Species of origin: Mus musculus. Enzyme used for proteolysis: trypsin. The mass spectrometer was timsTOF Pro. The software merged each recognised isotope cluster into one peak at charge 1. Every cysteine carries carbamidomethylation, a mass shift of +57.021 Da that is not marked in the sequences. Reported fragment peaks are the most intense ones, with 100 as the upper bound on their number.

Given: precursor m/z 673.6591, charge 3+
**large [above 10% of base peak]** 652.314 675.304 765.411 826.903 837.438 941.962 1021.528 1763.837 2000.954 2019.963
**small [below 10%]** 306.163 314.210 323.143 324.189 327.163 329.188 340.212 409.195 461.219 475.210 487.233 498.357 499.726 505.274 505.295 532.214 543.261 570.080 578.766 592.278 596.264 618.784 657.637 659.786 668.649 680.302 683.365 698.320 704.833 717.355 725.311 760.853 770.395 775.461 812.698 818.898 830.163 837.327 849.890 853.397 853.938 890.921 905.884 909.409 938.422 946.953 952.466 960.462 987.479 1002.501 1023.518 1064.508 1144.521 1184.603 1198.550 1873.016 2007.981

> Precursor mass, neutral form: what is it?
It comes to 2017.955 Da, via (m/z − 1.00728) × 3.

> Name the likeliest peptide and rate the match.
HTQPFSHYGQALCVAFR
How sure: confident, 99%

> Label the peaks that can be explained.
327.16	internal TQP
409.20	b7-H2O^2
499.73	b8^2
592.28	b10^2
618.78	b11-H2O^2
652.31	y5
680.30	b6-H2O
698.32	b6
704.83	y12^2
765.41	y6
826.90	y14^2
890.92	y15^2
1021.53	y9
1184.60	y10
1763.84	y15-NH3

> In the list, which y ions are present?
y5, y6, y9, y10, y12, y14 and y15.

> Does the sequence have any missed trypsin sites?
No, none.

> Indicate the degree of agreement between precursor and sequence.
Expected m/z 673.6600; deviation -1.3 ppm.